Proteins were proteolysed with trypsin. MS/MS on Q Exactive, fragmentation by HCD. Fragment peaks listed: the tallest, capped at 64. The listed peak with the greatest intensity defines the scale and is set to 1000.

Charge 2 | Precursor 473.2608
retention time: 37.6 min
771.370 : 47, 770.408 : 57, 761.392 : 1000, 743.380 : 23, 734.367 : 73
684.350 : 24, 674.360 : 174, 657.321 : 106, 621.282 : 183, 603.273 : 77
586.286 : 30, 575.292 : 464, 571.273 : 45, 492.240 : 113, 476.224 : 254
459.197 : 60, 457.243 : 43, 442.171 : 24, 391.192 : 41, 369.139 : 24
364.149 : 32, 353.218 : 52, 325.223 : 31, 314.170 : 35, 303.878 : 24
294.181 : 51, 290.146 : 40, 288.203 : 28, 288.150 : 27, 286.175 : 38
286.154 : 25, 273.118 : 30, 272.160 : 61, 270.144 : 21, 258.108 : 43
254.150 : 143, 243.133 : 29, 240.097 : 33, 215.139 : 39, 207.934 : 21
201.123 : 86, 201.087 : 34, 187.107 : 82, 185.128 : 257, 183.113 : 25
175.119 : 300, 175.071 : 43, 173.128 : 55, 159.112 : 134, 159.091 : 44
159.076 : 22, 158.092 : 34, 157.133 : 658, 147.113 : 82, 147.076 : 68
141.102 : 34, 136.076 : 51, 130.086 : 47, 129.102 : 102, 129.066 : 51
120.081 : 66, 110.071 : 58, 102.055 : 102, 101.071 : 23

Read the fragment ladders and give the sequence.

Precursor: m/z 473.2608; charge: 2+; neutral mass: 944.507 Da.

Series: y; read from: C-terminus; start: water plus a proton (19.018):
y1 175.119: +156.101 = R
y2 290.146: +115.027 = D
y3 476.224: +186.078 = W
y4 575.292: +99.068 = V
y5 674.360: +99.068 = V
y6 761.392: +87.032 = S
Between the last y ion and the whole peptide (MH+): 184.12 = possibly A + L/I

b ions in order from the N-terminus, measured from a proton (1.007):
b2 185.128: +184.121 = possibly A + L/I
b3 272.160: +87.032 = S

Putting the steps together: [gap 184.121]SVVWDR. This is not a full sequence.

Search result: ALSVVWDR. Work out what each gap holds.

The gap of 184.121 is AL, calculated 184.121.
The peptide's calculated mass is 944.508 Da.

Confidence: 99%
Explained peaks: 157.133 = a2 | 158.092 = y1-NH3 | 159.091 = immonium W | 159.112 = internal SV-CO | 173.128 = internal LS-CO | 175.119 = y1 | 183.113 = internal LS-H2O | 185.128 = b2 | 187.107 = internal SV | 201.123 = internal LS | 254.150 = b3-H2O | 272.160 = b3 | 273.118 = y2-NH3 | 286.154 = internal VW | 286.175 = internal SVV | 288.150 = y4^2 | 290.146 = y2 | 353.218 = b4-H2O | 459.197 = y3-NH3 | 476.224 = y3 | 575.292 = y4 | 674.360 = y5 | 743.380 = y6-H2O | 761.392 = y6